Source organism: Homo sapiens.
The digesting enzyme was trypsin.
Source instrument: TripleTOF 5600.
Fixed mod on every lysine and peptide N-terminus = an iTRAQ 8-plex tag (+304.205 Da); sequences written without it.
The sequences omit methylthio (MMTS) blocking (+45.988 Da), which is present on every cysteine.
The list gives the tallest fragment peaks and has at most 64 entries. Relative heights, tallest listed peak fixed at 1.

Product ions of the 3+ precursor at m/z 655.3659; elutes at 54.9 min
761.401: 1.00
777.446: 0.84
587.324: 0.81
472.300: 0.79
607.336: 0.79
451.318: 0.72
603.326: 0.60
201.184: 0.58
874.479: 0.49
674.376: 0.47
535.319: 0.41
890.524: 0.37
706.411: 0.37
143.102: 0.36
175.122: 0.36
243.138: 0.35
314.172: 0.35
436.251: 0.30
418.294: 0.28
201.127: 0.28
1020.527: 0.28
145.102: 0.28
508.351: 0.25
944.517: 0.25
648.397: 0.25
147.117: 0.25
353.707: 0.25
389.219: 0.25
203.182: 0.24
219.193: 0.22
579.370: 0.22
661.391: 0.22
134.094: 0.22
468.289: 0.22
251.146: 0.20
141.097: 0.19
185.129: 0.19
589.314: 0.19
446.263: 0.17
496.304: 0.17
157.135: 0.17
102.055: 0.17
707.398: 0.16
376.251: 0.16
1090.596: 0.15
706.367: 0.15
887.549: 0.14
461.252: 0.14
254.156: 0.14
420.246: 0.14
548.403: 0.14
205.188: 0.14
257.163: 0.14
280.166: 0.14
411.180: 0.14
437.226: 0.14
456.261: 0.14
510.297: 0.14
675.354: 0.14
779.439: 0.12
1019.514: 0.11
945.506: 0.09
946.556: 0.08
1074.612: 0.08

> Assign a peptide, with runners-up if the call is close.
SSQVAIEALSAMPTVR 0.99

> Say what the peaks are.
102.055	imm E
175.122	y1
257.163	y2-NH3
314.172	internal AIE
589.314	b3-H2O
603.326	y5
607.336	b3
674.376	y6
706.411	b4
761.401	y7
777.446	b5
874.479	y8
890.524	b6
945.506	y9
1090.596	b8

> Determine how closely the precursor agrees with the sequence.
Compared with the calculated m/z (655.3644), the error amounts to +2.2 ppm.

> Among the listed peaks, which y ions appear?
y1, y5, y6, y7, y8 and y9.